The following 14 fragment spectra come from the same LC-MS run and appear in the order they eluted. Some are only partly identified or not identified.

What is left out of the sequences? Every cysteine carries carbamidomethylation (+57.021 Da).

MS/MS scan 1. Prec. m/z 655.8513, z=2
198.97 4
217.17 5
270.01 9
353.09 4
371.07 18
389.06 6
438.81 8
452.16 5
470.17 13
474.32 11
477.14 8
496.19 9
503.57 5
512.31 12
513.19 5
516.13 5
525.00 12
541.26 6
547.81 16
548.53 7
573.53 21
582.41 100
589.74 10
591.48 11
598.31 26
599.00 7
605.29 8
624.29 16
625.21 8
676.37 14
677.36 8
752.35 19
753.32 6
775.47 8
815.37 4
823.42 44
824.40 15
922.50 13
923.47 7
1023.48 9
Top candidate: DTATVAKKYGKE
Confidence: 0.99
Chemical formula: C57H95N15O20
Cleavages seen: 9 of 11
Taxon: Schizosaccharomyces pombe
Neutral mass: 1309.688 Da
Explained peaks:
496.19 y4+
624.29 y5+
752.35 y6+
823.42 y7+
922.50 y8+
1023.48 y9+
512.31 y9++
547.81 y10++
598.31 y11++
217.17 b2+
389.06 b4+
815.37 b8+
582.41 b11++
198.97 b2-H2O+
270.01 b3-H2O+
371.07 b4-H2O+
470.17 b5-H2O+
541.26 b6-H2O+
625.21 y5+ isotope
753.32 y6+ isotope
824.40 y7+ isotope
923.47 y8+ isotope

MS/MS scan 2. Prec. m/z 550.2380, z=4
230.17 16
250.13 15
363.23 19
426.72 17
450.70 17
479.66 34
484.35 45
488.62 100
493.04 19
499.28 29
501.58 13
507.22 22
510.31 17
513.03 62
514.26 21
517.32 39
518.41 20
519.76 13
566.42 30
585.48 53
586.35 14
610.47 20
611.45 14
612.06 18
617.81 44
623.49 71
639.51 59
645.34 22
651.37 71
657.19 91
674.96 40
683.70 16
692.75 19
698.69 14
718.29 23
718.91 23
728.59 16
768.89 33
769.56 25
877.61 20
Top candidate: DNTNGCTSAGPHFNPEGKTHG
Confidence: 0.99
Chemical formula: C89H132N30O34S
Cleavages seen: 10 of 20
Taxon: Schizosaccharomyces pombe
Neutral mass: 2196.923 Da
Explained peaks:
499.28 y5+
250.13 y5++
363.23 y7++
639.51 y12++
426.72 y12+++
674.96 y13++
718.29 y14++
479.66 y14+++
768.89 y15++
513.03 y15+++
566.42 y16+++
877.61 y17++
585.48 y17+++
623.49 y18+++
657.19 y19+++
230.17 b2+

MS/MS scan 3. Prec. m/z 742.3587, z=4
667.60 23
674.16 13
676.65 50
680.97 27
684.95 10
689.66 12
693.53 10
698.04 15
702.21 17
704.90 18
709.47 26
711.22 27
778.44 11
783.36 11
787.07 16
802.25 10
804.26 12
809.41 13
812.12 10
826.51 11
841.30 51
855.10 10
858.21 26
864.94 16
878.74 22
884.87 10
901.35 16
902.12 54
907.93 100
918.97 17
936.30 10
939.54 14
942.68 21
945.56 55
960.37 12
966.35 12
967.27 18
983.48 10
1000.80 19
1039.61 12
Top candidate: DEAESGRIQAKNHLESYAYSLRNSLD
Confidence: 0.90
Chemical formula: C125H196N38O46
Cleavages seen: 3 of 25
Taxon: Schizosaccharomyces pombe
Neutral mass: 2965.406 Da
Explained peaks:
804.26 y7+
967.27 y8+
858.21 b8+
841.30 y22+++ or b8-NH3+

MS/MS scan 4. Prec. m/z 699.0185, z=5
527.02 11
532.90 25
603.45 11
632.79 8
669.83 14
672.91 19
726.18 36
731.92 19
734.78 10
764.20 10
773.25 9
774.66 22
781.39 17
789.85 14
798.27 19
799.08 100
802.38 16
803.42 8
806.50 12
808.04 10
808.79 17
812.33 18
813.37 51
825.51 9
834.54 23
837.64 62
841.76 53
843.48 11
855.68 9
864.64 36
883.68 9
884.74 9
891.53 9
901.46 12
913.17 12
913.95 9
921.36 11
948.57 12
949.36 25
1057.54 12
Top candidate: DMRQTVAVGVIKAVEKVAPGAAKVTKAAVKAGAKK
Confidence: 0.90
Chemical formula: C154H276N46O43S
Cleavages seen: 6 of 34
Neutral mass: 3490.056 Da
Explained peaks:
843.48 y9+
864.64 y27+++
802.38 b7+
901.46 b8+
1057.54 b10+
913.17 b17++
948.57 b18++
883.68 y19++ or b26+++
803.42 b7+ isotope

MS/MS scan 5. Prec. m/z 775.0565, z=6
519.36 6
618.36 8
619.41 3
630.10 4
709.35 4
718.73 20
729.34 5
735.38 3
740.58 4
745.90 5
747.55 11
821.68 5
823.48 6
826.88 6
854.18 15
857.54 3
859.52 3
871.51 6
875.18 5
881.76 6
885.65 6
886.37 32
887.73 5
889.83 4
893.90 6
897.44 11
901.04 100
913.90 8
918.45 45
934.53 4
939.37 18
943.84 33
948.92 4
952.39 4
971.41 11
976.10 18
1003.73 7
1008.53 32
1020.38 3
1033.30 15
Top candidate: DTVKKHSEFISYPIQLVVTREVEKEVPEEEETEEVKNEE
Confidence: 0.90
Chemical formula: C203H322N50O74
Cleavages seen: 4 of 38
Taxon: Schizosaccharomyces pombe
Neutral mass: 4644.295 Da
Explained peaks:
519.36 y4+
618.36 y5+
709.35 b6+
718.73 b12++
747.55 y6+ or y12++
619.41 y5+ isotope

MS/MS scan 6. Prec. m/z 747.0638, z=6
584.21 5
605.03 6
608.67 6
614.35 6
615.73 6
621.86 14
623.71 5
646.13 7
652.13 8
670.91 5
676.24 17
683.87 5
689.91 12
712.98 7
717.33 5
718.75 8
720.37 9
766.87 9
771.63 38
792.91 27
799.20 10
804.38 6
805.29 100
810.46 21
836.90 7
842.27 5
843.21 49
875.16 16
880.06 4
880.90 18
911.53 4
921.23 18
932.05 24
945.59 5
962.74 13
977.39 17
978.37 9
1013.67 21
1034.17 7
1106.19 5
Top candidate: DKVEKVVVSNKIVGSPCLLTTGQYGWSANMERIMKAQALR
Confidence: 0.60
Neutral mass: 4476.339 Da
Explained peaks: none

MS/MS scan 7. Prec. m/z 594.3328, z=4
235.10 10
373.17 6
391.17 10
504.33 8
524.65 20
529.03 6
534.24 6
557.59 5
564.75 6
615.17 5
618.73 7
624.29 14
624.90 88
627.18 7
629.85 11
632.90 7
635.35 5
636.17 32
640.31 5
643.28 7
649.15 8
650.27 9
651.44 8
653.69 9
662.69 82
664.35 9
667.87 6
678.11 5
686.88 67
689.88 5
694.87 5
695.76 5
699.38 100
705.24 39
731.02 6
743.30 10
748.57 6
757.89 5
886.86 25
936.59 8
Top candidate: DFQIVGDDLTVTNVKRLRTAI
Confidence: 0.90
Chemical formula: C104H176N30O33
Cleavages seen: 7 of 20
Taxon: Schizosaccharomyces pombe
Neutral mass: 2373.302 Da
Explained peaks:
636.17 y11++
686.88 y12++
743.30 y13++
886.86 y16++
705.24 y19+++
391.17 b3+
504.33 b4+
373.17 b3-H2O+
643.28 b6-NH3+
235.10 a2+

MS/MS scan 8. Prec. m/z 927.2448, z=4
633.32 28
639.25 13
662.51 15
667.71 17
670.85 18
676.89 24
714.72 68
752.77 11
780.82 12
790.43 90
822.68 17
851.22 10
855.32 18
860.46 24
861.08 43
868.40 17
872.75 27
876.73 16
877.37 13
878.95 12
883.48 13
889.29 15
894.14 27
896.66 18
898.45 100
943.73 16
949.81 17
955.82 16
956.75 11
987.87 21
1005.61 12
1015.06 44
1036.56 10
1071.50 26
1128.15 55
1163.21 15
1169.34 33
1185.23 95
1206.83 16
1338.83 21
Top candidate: DYSGAQAIKALRESSVHTILINPNIATIQSSHSLA
Confidence: 0.90
Chemical formula: C161H265N47O53
Cleavages seen: 7 of 34
Taxon: Schizosaccharomyces pombe
Neutral mass: 3704.950 Da
Explained peaks:
943.73 y9+
1338.83 y13+
896.66 y17++
639.25 b18+++
676.89 b19+++
714.72 b20+++
790.43 b22+++
822.68 b23+++
955.82 b27+++
898.45 b25+++ or b17-H2O++

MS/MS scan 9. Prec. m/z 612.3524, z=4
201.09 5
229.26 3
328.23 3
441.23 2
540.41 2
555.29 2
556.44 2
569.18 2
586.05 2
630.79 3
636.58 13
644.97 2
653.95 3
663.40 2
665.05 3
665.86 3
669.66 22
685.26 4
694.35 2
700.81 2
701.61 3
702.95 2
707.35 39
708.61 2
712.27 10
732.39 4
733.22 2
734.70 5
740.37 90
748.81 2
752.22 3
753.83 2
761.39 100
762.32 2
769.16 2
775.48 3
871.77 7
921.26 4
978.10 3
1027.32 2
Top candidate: DIVLVGGSTRIPKVQRLVSDFF
Confidence: 0.90
Chemical formula: C112H184N30O31
Cleavages seen: 5 of 21
Taxon: Schizosaccharomyces pombe
Neutral mass: 2445.380 Da
Explained peaks:
707.35 y19+++
740.37 y20+++
229.26 b2+
328.23 b3+
540.41 b5+
712.27 b20+++
761.39 b21+++
201.09 a2+
636.58 y17+++ or b7-H2O+

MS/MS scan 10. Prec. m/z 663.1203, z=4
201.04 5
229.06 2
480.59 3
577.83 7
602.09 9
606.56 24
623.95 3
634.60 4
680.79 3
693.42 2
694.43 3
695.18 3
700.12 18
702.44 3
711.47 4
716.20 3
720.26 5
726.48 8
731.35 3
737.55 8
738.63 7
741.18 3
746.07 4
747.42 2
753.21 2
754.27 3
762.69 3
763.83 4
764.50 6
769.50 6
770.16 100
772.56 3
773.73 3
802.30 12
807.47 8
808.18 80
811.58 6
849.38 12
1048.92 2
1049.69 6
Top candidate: DINPIGGISKTDLKSFLRYAKEAL
Confidence: 0.90
Chemical formula: C120H197N31O36
Cleavages seen: 5 of 23
Taxon: Schizosaccharomyces pombe
Neutral mass: 2648.452 Da
Explained peaks:
694.43 y6+
700.12 y19+++
737.55 y20+++
808.18 y22+++
229.06 b2+
606.56 b12++
849.38 b9-H2O+
201.04 a2+
770.16 y21+++ or b15++

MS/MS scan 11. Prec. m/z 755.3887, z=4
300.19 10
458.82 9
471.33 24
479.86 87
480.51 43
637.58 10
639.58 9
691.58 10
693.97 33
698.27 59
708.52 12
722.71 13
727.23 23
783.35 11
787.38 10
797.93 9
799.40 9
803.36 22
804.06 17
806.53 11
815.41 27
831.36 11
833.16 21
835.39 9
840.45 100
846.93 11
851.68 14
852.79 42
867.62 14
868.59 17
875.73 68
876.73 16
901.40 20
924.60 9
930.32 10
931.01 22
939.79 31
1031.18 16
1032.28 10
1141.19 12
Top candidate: DDSFFKCIQKAYEILSDPVRRRQF
Confidence: 0.90
Chemical formula: C135H208N38O39S
Cleavages seen: 8 of 23
Taxon: Schizosaccharomyces pombe
Neutral mass: 3017.526 Da
Explained peaks:
479.86 y7++
637.58 y10++
693.97 y11++
840.45 y13++
875.73 y14++
939.79 y15++
803.36 y19+++
901.40 y21+++
1031.18 b17++
300.19 b3-H2O+
930.32 b15++ or y22+++

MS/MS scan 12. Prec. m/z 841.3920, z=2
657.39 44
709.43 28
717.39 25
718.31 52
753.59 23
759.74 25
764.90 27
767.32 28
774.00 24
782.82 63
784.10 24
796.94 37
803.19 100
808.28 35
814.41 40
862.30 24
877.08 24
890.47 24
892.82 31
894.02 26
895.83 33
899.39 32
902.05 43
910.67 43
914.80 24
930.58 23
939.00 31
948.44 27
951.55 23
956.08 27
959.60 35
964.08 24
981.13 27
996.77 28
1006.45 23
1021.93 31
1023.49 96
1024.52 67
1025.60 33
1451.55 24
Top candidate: DASGVASLMGTTECAIV
Confidence: 0.60
Neutral mass: 1680.769 Da
Explained peaks:
1451.55 b15+
814.41 b9-H2O+

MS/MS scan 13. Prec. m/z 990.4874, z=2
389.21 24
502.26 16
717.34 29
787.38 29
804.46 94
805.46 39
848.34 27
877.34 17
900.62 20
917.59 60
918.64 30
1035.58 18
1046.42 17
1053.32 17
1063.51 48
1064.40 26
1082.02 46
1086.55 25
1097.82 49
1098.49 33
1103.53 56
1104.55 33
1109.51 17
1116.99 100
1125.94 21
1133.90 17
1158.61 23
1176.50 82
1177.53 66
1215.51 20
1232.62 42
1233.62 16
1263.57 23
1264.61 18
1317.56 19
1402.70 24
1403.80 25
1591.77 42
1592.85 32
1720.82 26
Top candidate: DGLYEGLEWLSTNLKNQ
Confidence: 0.99
Chemical formula: C88H134N22O30
Cleavages seen: 9 of 16
Taxon: Schizosaccharomyces pombe
Neutral mass: 1978.960 Da
Explained peaks:
389.21 y3+
502.26 y4+
717.34 y6+
804.46 y7+
917.59 y8+
1103.53 y9+
1232.62 y10+
1402.70 y12+
848.34 y14++
877.34 b8+
1063.51 b9+
1176.50 b10+
1263.57 b11+
1591.77 b14+
787.38 y7-NH3+
1086.55 y9-NH3+
1215.51 y10-NH3+
1046.42 b9-NH3+
1158.61 b10-H2O+
805.46 y7+ isotope
918.64 y8+ isotope
1064.40 b9+ isotope
1104.55 y9+ isotope
1177.53 b10+ isotope
1233.62 y10+ isotope
1264.61 b11+ isotope
1403.80 y12+ isotope
1592.85 b14+ isotope

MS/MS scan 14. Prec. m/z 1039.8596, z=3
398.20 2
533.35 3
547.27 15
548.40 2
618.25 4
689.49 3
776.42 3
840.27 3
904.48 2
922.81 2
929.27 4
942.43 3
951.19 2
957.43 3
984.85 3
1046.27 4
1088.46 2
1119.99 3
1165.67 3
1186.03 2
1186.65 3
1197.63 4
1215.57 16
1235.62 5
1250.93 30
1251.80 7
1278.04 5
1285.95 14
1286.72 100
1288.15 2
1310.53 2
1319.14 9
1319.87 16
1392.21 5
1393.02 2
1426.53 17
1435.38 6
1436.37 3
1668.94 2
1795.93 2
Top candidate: DAFFPFPDNIYRLAQSGVKYVAAPGGSVM
Confidence: 0.90
Chemical formula: C145H213N35O40S
Cleavages seen: 8 of 28
Taxon: Schizosaccharomyces pombe
Neutral mass: 3116.557 Da
Explained peaks:
547.27 y6+
618.25 y7+
689.49 y8+
1235.62 y13+
1319.14 y25++
1795.93 b15+
1165.67 b20++
1215.57 b21++
1250.93 b22++
1285.95 b23++
1435.38 b27++
1426.53 b27-H2O++
548.40 y6+ isotope

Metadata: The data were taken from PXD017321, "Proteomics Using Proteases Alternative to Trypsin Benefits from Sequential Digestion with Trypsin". Source organism: Schizosaccharomyces pombe OY26. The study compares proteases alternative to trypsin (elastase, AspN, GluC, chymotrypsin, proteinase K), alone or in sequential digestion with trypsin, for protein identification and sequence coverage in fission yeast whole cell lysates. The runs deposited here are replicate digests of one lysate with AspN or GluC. The proteins underwent Asp-N digestion. Instrument: LTQ Orbitrap Elite; fragmentation: CID. Fragment tolerance: 0.5 m/z.